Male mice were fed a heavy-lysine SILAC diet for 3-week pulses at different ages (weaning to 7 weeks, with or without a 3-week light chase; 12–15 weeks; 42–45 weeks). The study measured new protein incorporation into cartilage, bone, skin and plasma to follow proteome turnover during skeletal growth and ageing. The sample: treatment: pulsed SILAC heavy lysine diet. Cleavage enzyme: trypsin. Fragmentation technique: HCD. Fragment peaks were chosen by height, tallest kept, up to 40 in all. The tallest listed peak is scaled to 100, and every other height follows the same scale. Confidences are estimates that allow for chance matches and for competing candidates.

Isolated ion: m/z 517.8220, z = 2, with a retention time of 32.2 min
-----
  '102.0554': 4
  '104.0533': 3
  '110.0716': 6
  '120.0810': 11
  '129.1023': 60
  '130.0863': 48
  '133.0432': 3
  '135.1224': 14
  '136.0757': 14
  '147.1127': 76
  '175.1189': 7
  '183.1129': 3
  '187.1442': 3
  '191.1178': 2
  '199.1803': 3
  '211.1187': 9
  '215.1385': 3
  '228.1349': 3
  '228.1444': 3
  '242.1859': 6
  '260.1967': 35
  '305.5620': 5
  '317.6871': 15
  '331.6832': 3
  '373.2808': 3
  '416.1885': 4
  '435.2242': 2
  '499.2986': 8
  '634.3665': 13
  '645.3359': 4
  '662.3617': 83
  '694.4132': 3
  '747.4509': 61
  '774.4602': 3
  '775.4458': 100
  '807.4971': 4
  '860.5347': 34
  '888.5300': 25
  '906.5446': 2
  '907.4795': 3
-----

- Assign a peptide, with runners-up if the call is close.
    ARITGYIIK | 99%

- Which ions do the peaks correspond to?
  147.1127 -> y1 | 260.1967 -> y2 | 373.2808 -> y3 | 694.4132 -> y6 | 807.4971 -> y7 | 228.1444 -> b2 | 499.2986 -> b5 | 662.3617 -> b6 | 331.6832 -> b6^2 | 775.4458 -> b7 | 888.5300 -> b8 | 129.1023 -> y1-18 | 130.0863 -> y1-17 | 242.1859 -> y2-18 | 211.1187 -> b2-17 | 645.3359 -> b6-17 | 634.3665 -> a6 | 747.4509 -> a7 | 860.5347 -> a8 | 187.1442 -> int IT-28 | 215.1385 -> int IT | 435.2242 -> int ITGY | 136.0757 -> immonium Y

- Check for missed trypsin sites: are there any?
  The count is 1, after R2.

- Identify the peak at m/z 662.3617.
  m/z 662.3617 corresponds to b6, i.e. the first 6 residues (ARITGY), charge 1+.

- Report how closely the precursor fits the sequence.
  +1.0 ppm, based on a calculated m/z of 517.8215.